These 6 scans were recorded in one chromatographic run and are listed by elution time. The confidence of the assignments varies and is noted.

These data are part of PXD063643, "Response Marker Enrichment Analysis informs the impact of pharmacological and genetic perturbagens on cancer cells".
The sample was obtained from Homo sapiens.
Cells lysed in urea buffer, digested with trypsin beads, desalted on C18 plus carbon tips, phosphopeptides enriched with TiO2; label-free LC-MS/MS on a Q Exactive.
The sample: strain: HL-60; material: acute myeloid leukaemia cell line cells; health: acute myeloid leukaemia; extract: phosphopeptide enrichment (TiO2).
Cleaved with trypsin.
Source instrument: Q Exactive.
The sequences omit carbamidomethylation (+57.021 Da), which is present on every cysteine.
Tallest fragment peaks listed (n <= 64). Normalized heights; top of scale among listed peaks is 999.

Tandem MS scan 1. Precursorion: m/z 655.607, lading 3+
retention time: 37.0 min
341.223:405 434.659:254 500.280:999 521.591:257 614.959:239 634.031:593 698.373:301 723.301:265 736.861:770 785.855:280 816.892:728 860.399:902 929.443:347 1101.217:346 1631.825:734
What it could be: {"M[Oxidation]SCFSRPSMS[Phospho]PTPLDR": 0.60, "M[Oxidation]SCFSRPS[Phospho]MSPTPLDR": 0.15, "M[Oxidation]SCFS[Phospho]RPSMSPTPLDR": 0.10}
Annotated peaks, assuming the first: y(4) at 500.280, y(15)-H3PO4^2+ at 860.399, y(13)-H3PO4^2+ at 736.861, y(14)-H3PO4^2+ at 816.892, y(6) at 698.373, y(13)^2+ at 785.855

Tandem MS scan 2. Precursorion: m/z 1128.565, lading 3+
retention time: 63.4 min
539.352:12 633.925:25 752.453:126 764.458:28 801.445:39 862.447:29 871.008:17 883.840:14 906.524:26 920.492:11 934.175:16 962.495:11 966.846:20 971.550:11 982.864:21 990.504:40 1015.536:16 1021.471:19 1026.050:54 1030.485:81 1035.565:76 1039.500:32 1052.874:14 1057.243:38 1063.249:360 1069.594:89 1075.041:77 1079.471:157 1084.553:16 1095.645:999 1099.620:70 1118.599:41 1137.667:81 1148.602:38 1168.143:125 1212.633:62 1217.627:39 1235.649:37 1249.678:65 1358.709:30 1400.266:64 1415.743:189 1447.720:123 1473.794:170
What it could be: {"IQFTSLYHKEEAPAS[Phospho]PLRPLYPQIS[Phospho]PLK": 0.90}
Annotated peaks: y(13)-H3PO4^2+ at 752.453, b(12) at 1447.720, y(10)-H3PO4 at 1137.667, b(21)-H3PO4^2+ at 1212.633, b(9) at 1118.599, b(8) at 990.504, y(10)-H2O at 1217.627, y(13)^2+ at 801.445, y(20)-H3PO4^2+ at 1148.602, y(10) at 1235.649, y(7) at 862.447, y(19)-H3PO4^2+ at 1084.553, y(5)-H3PO4 at 539.352

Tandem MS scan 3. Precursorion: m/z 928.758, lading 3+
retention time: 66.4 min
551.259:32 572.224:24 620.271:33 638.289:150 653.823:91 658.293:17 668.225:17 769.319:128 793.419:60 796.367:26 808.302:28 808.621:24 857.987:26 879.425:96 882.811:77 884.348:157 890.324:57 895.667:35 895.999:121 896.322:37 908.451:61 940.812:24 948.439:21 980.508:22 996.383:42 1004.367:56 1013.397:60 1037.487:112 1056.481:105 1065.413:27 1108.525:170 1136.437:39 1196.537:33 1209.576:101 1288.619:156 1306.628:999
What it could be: {"YPS[Phospho]PPMGSVSAPNLPTAEDNLEYVR": 0.85}
Annotated peaks: y(11) at 1306.628, y(9) at 1108.525, y(11)-H2O at 1288.619, y(8) at 1037.487, b(11)-H3PO4 at 1056.481, y(10) at 1209.576, y(11)^2+ at 653.823, y(7) at 908.451, y(6) at 793.419, b(9) at 996.383, b(11)-H2O at 1136.437, b(10)-H2O at 1065.413

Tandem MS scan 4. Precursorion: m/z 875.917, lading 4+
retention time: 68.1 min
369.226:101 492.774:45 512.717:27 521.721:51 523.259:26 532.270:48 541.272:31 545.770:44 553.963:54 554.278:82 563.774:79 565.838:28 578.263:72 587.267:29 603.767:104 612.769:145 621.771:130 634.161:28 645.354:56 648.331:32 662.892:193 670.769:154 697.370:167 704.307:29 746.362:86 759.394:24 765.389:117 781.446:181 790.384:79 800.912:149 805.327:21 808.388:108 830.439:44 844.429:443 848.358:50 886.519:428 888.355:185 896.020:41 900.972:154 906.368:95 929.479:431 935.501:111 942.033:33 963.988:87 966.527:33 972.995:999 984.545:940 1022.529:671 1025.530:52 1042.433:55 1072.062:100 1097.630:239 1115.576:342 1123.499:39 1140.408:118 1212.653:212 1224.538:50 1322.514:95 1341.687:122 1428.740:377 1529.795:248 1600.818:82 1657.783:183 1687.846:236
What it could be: {"EVSS[Phospho]RPST[Phospho]PGLSVVSGISATSEDIPNKIEDLR": 0.25, "EVS[Phospho]SRPST[Phospho]PGLSVVSGISATSEDIPNKIEDLR": 0.25, "EVSSRPS[Phospho]T[Phospho]PGLSVVSGISATSEDIPNKIEDLR": 0.20, "EVSS[Phospho]RPS[Phospho]TPGLSVVSGISATSEDIPNKIEDLR": 0.15}
Annotated peaks, assuming the first: y(18)^2+ at 972.995, y(8) at 984.545, y(19)^2+ at 1022.529, y(15)^2+ at 844.429, y(17)^2+ at 929.479, y(12) at 1428.740, y(21)^2+ at 1115.576, y(13) at 1529.795, y(9) at 1097.630, y(15) at 1687.846, y(10) at 1212.653, b(12)-H2O^2+ at 670.769, y(16)^2+ at 900.972, y(14)^2+ at 800.912, y(11) at 1341.687, b(10)-H2O at 1140.408, y(13)^2+ at 765.389, y(20)^2+ at 1072.062, b(8)-H3PO4 at 906.368, y(18)-H2O^2+ at 963.988, y(14) at 1600.818, y(5) at 645.354, y(4) at 532.270, y(8)^2+ at 492.774, y(8)-H2O at 966.527, b(5)-H3PO4 at 541.272, b(11)-H3PO4^2+ at 587.267, b(7)-H2O at 805.327

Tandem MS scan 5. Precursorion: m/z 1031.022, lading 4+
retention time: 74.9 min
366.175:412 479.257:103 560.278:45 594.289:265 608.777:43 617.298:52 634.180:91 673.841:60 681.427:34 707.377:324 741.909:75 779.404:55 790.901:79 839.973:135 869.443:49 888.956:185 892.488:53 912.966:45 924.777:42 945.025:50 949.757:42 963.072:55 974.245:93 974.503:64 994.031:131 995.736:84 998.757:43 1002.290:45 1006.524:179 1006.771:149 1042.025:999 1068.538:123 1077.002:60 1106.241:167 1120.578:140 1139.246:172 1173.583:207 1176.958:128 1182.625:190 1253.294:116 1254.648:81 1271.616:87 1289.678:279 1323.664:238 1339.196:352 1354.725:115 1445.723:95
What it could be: {"DIHLDLPSNNNLVSKDTEEPLPVKESDQTLAALLS[Phospho]PK": 0.90}
Annotated peaks: b(3) at 366.175, y(25)-H3PO4^2+ at 1339.196, b(6) at 707.377, y(24)-H3PO4^2+ at 1289.678, b(5) at 594.289, y(12) at 1323.664, y(21)^2+ at 1173.583, y(16)^2+ at 888.956, precursor-H3PO4^4+ at 1006.524, precursor-H3PO4^4+ M+1 at 1006.771, y(16)-H3PO4^2+ at 839.973, y(18)^2+ at 994.031, y(13)-H3PO4 at 1354.725, b(4) at 479.257, b(13) at 1445.723, y(14)^2+ at 790.901, y(14)-H3PO4^2+ at 741.909, b(12)^2+ at 673.841, y(7) at 779.404, y(8) at 892.488, b(11)^2+ at 617.298, y(18)-H3PO4^2+ at 945.025, b(10)^2+ at 560.278, b(11)-NH3^2+ at 608.777, y(7)-H3PO4 at 681.427

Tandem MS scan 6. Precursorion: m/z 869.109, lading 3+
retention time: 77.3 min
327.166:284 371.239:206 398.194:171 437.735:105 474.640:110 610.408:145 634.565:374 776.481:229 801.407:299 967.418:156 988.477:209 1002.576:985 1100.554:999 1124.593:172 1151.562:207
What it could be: {"YPPFPSDYLALQLPEPS[Phospho]PLRPK": 0.90}
Annotated peaks: y(9) at 1100.554, y(9)-H3PO4 at 1002.576, y(7)-H3PO4 at 776.481, b(10) at 1151.562, y(19)^2+ at 1124.593, b(8) at 967.418, y(5) at 610.408, y(7)^2+ at 437.735